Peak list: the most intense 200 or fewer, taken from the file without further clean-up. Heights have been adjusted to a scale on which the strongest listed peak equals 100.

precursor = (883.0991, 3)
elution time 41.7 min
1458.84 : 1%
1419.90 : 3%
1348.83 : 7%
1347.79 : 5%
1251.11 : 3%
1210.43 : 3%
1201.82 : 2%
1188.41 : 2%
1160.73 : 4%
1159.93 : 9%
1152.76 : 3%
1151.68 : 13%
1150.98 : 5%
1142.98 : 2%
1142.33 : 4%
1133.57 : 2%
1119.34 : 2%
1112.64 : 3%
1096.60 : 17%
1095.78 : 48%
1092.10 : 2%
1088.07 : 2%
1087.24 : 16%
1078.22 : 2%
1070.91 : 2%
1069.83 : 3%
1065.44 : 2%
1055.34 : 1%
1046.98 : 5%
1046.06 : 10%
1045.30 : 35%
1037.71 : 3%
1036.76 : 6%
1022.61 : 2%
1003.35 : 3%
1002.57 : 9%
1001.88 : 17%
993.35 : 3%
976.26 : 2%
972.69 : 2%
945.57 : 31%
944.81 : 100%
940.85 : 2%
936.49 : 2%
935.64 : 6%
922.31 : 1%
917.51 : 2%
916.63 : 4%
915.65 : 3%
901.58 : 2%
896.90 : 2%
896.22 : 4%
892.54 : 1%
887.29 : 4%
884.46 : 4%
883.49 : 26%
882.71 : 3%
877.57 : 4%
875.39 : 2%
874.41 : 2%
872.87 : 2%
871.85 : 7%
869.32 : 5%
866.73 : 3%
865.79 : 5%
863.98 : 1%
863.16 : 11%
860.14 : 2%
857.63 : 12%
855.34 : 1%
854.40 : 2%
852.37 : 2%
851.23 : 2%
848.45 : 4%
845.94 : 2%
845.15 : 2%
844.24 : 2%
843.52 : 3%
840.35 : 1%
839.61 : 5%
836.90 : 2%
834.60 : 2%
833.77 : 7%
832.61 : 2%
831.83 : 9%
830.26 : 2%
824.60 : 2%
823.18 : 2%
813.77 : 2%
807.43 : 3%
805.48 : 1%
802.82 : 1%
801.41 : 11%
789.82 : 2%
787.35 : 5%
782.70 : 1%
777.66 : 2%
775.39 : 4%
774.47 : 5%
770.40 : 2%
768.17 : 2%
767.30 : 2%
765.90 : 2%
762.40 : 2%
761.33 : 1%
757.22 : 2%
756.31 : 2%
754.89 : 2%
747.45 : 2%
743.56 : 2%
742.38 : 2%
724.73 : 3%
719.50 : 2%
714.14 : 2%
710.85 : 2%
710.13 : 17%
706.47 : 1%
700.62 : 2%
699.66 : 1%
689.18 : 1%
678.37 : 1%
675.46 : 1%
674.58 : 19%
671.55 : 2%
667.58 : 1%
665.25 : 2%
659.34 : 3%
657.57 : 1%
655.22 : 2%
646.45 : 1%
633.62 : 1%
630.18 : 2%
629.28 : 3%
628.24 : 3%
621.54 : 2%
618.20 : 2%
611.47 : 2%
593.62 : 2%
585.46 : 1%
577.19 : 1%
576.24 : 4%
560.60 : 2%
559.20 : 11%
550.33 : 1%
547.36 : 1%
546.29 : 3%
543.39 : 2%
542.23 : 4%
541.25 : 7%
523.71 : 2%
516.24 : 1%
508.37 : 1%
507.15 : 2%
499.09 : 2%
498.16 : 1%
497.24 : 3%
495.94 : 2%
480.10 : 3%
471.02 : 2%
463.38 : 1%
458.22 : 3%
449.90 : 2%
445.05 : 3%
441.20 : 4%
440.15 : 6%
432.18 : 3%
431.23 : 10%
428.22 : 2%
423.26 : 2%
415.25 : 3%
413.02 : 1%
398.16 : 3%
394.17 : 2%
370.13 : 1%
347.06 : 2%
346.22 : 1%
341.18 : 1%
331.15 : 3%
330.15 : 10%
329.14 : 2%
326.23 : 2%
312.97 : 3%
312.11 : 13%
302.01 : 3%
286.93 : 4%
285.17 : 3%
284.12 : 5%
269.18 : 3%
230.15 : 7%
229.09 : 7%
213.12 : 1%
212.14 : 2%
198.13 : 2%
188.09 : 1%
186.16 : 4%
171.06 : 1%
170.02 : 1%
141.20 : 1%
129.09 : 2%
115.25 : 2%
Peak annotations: y4 = 431.23 | y5 +D = 546.29 | y6 +L = 659.34 | y7 +K = 787.35 | y10 +HVQ = 1151.68 | y12 +PV = 1347.79 | y12²⁺ = 674.58 | y13²⁺ +A = 710.13 | y14²⁺ +E = 774.47 | y15²⁺ +N = 831.83 | y17²⁺ +PE = 944.81 | y18²⁺ +N = 1001.88 | y19²⁺ +S = 1045.30 | y20²⁺ +T = 1095.78 | y21²⁺ +Q = 1159.93 | b2 +[Carbamyl]-AN = 229.09 | b3 +T = 330.15 | b4 +Q = 458.22 | b5 +T = 559.20 | b3-H2O = 312.11 | b5-H2O = 541.25 | b6-H2O = 628.24 | b6-NH3 = 629.28 | y22-H2O³⁺ or y22-NH3³⁺ = 801.41 | y4 iso1 = 432.18 | y5 iso1 = 547.36 | y10 iso1 = 1152.76
Proposed sequence: [Carbamyl]-ANTQTSNPENEAPVHVQKLDAQGR
Estimated probability: 85%
Chemical formula: C108H175N37O41
Calculated mass: 2646.2746 Da
Mass error: +0.3 ppm
Share of listed intensity explained: 41%
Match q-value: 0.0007
Order not fixed by the main ion series: A1-N2, P8-E9, P13-V14, H15-Q17, A21-R24

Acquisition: The analysed material came from Methylorubrum extorquens PA1. The peptides result from digestion with trypsin. How were the spectra acquired? On Orbitrap Fusion, using HCD. Low-resolution MS/MS; allow 0.5 m/z on fragment masses.